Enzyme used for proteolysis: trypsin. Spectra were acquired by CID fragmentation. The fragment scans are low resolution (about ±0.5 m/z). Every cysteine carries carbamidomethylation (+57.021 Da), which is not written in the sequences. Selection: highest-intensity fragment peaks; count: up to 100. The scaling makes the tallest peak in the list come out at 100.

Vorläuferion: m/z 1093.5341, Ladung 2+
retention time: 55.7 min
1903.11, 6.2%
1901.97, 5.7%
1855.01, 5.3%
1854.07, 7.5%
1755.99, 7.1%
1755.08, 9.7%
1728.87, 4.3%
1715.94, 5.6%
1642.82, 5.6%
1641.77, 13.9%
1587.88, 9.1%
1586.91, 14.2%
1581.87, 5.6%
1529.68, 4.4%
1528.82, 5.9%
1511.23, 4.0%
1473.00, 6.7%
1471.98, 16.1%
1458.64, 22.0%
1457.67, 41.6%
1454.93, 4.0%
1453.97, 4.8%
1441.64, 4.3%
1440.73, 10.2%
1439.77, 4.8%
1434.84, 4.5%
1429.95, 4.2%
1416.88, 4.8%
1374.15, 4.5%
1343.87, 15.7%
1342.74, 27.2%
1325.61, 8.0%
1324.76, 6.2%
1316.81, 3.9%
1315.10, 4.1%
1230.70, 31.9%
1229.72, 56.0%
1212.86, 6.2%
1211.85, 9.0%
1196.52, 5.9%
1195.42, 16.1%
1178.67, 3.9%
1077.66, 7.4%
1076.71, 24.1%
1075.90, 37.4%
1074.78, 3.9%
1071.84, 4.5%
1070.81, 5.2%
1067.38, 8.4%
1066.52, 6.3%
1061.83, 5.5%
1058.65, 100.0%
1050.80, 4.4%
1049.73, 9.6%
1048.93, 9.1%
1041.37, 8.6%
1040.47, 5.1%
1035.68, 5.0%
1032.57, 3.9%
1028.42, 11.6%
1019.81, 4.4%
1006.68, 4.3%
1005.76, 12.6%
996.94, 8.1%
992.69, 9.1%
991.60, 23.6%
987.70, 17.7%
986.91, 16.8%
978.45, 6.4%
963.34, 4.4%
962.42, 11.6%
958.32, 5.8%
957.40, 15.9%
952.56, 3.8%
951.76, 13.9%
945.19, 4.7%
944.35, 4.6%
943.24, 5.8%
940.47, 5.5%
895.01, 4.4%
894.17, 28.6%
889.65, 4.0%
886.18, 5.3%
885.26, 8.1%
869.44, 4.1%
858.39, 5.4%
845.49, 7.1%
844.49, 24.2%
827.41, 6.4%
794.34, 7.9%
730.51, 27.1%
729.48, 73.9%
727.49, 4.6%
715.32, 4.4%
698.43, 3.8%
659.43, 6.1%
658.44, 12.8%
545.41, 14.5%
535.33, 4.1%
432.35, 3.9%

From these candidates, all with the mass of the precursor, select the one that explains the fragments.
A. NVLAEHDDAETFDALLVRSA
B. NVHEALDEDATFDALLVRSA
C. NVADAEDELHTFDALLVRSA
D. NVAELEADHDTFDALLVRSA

Answer C: NVADAEDELHTFDALLVRSA. Matched b and y ions per candidate: 18 for A, 16 for B, 27 for C and 20 for D.

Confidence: almost certain, 99%
Fragment ions: 432.35 y4 | 545.41 y5 | 658.44 y6 | 659.43 y6 iso1 | 698.43 b7-NH3 | 715.32 b7 | 729.48 y7 | 730.51 y7 iso1 | 844.49 y8 | 845.49 y8 iso1 | 894.17 y16²⁺ | 940.47 b9-NH3 | 951.76 y17²⁺ | 957.40 b9 | 958.32 b9 iso1 | 986.91 y18²⁺ | 991.60 y9 | 992.69 y9 iso1 | 1005.76 b18²⁺ | 1066.52 a10 | 1195.42 b11 | 1196.52 b11 iso1 | 1229.72 y11 | 1230.70 y11 iso1 | 1325.61 b12-NH3 | 1342.74 y12 | 1343.87 y12 iso1 | 1439.77 b13-H2O | 1440.73 b13-NH3 | 1441.64 b13-NH3 iso1 | 1457.67 b13 | 1458.64 b13 iso1 | 1471.98 y13 | 1473.00 y13 iso1 | 1528.82 b14 | 1529.68 b14 iso1 | 1586.91 y14 | 1587.88 y14 iso1 | 1641.77 b15 | 1642.82 b15 iso1 | 1715.94 y15 | 1854.07 b17 | 1855.01 b17 iso1 | 1901.97 y17 | 1903.11 y17 iso1